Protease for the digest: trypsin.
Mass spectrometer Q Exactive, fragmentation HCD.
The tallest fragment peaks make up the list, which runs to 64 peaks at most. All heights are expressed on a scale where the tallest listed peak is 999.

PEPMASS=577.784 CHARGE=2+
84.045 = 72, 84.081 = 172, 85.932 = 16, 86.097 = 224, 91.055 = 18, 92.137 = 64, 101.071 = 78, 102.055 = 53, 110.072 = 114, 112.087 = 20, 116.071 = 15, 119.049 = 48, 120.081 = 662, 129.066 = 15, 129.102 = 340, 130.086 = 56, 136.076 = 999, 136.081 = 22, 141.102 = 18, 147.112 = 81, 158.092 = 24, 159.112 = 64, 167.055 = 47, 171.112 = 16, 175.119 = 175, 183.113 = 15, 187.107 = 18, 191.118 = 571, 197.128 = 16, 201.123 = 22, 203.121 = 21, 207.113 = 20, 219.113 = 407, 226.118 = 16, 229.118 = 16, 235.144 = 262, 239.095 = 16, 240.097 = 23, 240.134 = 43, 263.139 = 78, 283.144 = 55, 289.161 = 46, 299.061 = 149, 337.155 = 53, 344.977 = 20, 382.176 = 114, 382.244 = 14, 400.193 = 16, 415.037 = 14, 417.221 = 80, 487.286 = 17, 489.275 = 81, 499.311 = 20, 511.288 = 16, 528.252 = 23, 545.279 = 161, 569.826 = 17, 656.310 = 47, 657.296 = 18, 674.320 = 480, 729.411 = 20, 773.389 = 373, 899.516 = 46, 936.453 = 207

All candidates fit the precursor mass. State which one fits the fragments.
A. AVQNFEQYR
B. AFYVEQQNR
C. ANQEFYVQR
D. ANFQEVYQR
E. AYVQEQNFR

B, that is, AFYVEQQNR. Totals of matched b and y ions: 2 for A, 9 for B, 1 for C, 1 for D and 1 for E.

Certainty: 99%
Fragment assignments:
Imm-E-H2O	84.045
Imm-Q	101.071
Imm-E	102.055
Imm-R-NH3	112.087
Imm-F	120.081
Imm-Y	136.076
y1-NH3	158.092
y1	175.119
a2	191.118
internal-VE-CO	201.123
b2	219.113
internal-VE	229.118
internal-YV-CO	235.144
internal-YV	263.139
y2	289.161
b3	382.176
y3-NH3	400.193
y3	417.221
y4-NH3	528.252
y4	545.279
y5-H2O	656.310
y5-NH3	657.296
y5	674.320
y6	773.389
y7	936.453